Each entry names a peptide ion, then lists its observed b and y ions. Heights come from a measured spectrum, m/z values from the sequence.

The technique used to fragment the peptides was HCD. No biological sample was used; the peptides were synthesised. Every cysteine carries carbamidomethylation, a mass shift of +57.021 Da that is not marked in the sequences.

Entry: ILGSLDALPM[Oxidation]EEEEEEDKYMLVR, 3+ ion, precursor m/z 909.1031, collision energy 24
175.1190|3 = y1+
227.1754|44 = b2+
284.1969|5 = b3+
371.2289|11 = b4+
484.3130|7 = b5+
599.3399|5 = b6+
670.3770|20 = b7+
783.4611|13 = b8+
971.9241|100 = y15++
1028.4661|20 = y16++
1063.9846|25 = y17++
1121.4982|41 = y18++
1178.0402|18 = y19++
1221.5562|8 = y20++
1250.0669|82 = y21++
1306.6089|8 = y22++
1942.8408|3 = y15+

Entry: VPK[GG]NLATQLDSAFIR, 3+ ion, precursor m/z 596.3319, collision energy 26
175.1190|5 = y1+
197.1284|2 = b2+
288.2030|3 = y2+
333.7003|1 = b5++
369.2189|9 = b6++
411.2294|8 = y7++
419.7427|12 = b7++
435.2714|14 = y3+
439.2664|2 = b3+
475.2587|19 = y8++
483.7720|19 = b8++
506.3085|15 = y4+
525.7825|8 = y9++
540.3140|11 = b9++
553.3093|3 = b4+
593.3406|43 = y5+
597.8275|8 = b10++
641.3435|2 = b11++
666.3933|10 = b5+
708.3675|100 = y6+
737.4304|33 = b6+
795.9335|2 = y13++
821.4516|66 = y7+
838.4781|15 = b7+
844.4600|6 = y14++
949.5101|18 = y8+
966.5367|19 = b8+
1050.5579|11 = y9+
1079.6207|2 = b9+

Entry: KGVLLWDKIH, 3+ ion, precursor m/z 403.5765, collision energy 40
156.0768|100 = y1+
186.1237|5 = b2+
269.1608|27 = y2+
285.1921|14 = b3+
397.2558|7 = y3+
398.2762|27 = b4+
511.3603|5 = b5+
512.2827|10 = y4+
698.3621|4 = y5+

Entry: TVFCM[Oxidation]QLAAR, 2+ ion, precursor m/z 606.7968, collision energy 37
175.1190|57 = y1+
201.1234|100 = b2+
246.1561|37 = y2+
317.1932|67 = y3+
348.1918|7 = b3+
430.2773|46 = y4+
433.2046|37 = y7++
506.7388|13 = y8++
558.3358|65 = y5+
705.3712|63 = y6+
865.4019|48 = y7+
1012.4703|54 = y8+

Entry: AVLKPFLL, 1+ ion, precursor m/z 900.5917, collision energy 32
171.1128|68 = b2+
245.1860|19 = y2+
284.1969|39 = b3+
412.2918|14 = b4+
489.3072|100 = y4+
617.4021|39 = y5+
656.4130|22 = b6+
769.4971|50 = b7+